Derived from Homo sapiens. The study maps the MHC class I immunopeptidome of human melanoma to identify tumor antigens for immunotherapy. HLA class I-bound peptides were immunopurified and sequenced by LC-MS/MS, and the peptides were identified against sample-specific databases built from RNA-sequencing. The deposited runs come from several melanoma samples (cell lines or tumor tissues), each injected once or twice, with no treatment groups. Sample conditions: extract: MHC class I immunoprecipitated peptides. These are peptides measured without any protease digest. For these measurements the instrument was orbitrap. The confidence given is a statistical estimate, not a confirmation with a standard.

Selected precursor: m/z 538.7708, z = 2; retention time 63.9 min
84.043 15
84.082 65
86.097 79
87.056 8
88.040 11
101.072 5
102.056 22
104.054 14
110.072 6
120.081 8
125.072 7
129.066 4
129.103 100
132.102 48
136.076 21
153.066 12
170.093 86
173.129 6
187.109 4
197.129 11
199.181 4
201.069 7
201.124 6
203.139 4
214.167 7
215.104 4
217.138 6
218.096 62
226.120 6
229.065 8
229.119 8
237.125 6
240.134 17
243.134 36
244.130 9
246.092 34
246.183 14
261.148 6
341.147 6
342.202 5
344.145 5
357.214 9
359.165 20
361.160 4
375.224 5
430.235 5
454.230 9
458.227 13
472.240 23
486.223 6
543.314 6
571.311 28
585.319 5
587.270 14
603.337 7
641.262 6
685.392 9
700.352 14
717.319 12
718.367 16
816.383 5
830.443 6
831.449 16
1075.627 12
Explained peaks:
84.043  imm. E-H2O
84.082  imm. K-NH3
86.097  imm. L/I
87.056  a1
88.040  imm. D
102.056  imm. E
104.054  imm. M
132.102  y1
218.096  a2
229.065  b2-NH3
243.134  y2-H2O
246.092  b2
261.148  y2
342.202  y3-H2O
344.145  int(DVE)
357.214  int(IDK)
359.165  b6^2+
458.227  int(DKDV)
472.240  int(IDKD)
585.319  y5-H2O
603.337  y5
700.352  y6-H2O
717.319  b6
718.367  y6
816.383  b7
831.449  y7
ID: NMIDKDVEL - very high
Mods: none | Precursor error: +4.7 ppm | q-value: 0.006 | Residues the ladder does not order: N1-M2, K5-D6